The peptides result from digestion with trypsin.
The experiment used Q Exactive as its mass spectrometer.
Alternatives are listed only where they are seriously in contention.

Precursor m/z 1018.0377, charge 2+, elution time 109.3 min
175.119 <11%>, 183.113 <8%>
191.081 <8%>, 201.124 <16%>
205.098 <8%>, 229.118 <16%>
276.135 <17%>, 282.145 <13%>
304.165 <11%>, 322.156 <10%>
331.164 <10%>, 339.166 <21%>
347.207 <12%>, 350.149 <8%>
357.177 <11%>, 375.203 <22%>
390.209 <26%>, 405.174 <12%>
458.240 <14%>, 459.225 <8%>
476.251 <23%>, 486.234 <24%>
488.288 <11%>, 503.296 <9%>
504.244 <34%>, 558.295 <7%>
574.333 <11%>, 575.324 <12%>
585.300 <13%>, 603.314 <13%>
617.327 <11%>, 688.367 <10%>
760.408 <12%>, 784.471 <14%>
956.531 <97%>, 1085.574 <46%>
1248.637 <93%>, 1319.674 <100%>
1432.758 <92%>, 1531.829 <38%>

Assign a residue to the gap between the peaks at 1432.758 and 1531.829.
The gap amounts to 99.071; the matching residue is valine (V) at residue mass 99.068.

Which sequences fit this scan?
1) EVAGFVLAYEPVWAIGTGR | 0.99

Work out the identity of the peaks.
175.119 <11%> y1, 183.113 <8%> ?
191.081 <8%> ?, 201.124 <16%> a2
205.098 <8%> int GF, 229.118 <16%> b2
276.135 <17%> int AGF, 282.145 <13%> b3-H2O
304.165 <11%> int GFV, 322.156 <10%> ?
331.164 <10%> ?, 339.166 <21%> b4-H2O
347.207 <12%> ?, 350.149 <8%> ?
357.177 <11%> b4, 375.203 <22%> int VAGF
390.209 <26%> y4, 405.174 <12%> ?
458.240 <14%> ?, 459.225 <8%> ?
476.251 <23%> a5, 486.234 <24%> b5-H2O
488.288 <11%> ?, 503.296 <9%> y5
504.244 <34%> b5, 558.295 <7%> ?
574.333 <11%> y6, 575.324 <12%> ?
585.300 <13%> b6-H2O, 603.314 <13%> b6
617.327 <11%> ?, 688.367 <10%> ?
760.408 <12%> y7, 784.471 <14%> ?
956.531 <97%> y9, 1085.574 <46%> y10
1248.637 <93%> y11, 1319.674 <100%> y12
1432.758 <92%> y13, 1531.829 <38%> y14

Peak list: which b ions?
b2, b4, b5 and b6.

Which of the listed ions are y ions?
y1, y4, y5, y6, y7, y9, y10, y11, y12, y13 and y14.

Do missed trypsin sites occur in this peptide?
None.